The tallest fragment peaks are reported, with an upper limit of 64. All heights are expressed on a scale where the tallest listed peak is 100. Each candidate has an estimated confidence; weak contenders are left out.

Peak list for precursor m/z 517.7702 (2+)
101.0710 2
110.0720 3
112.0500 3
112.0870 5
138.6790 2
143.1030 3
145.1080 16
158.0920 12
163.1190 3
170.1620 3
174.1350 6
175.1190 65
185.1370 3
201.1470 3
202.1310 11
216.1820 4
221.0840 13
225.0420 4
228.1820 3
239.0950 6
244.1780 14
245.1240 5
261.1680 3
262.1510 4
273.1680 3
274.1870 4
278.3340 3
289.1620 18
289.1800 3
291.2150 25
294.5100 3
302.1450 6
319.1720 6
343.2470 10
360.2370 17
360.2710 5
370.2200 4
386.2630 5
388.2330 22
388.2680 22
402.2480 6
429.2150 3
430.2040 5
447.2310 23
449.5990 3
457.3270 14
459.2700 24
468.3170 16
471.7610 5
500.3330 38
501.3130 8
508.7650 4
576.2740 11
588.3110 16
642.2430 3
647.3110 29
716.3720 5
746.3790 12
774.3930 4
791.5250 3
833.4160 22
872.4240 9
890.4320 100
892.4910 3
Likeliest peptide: (itraq4)-GSVAEQGSR
Conf.: 99%
Modifications: an iTRAQ 4-plex tag on the N-terminus
Monoisotopic mass: 1033.5274 Da
Error: -1.5 ppm
Cleavages seen: 8 of 8
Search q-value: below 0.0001
Assignments:
175.12: y1
647.31: y6
459.27: b4
447.23: y4
388.23: b3
833.42: y8
289.16: b2
360.24: a3
588.31: b5
145.11: whole tag
158.09: y1-NH3
746.38: y7
576.27: y5
202.13: b1
302.15: y3-NH3
174.14: a1
319.17: y3
112.09: imm R-NH3
430.20: y4-NH3
716.37: b6
245.12: y2-NH3
508.77: precursor-H2O²⁺
262.15: y2
370.22: b3-H2O
261.17: a2
101.07: imm Q

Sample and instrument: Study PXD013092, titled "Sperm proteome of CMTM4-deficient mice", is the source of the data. The material is from Mus musculus. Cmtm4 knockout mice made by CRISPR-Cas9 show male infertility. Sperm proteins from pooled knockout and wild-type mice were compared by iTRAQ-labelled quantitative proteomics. Conditions of this sample: material: sperm; itraq mix: Cmtm4 knockout and wild type. The enzyme used for digestion was trypsin. For these measurements the instrument was Q Exactive.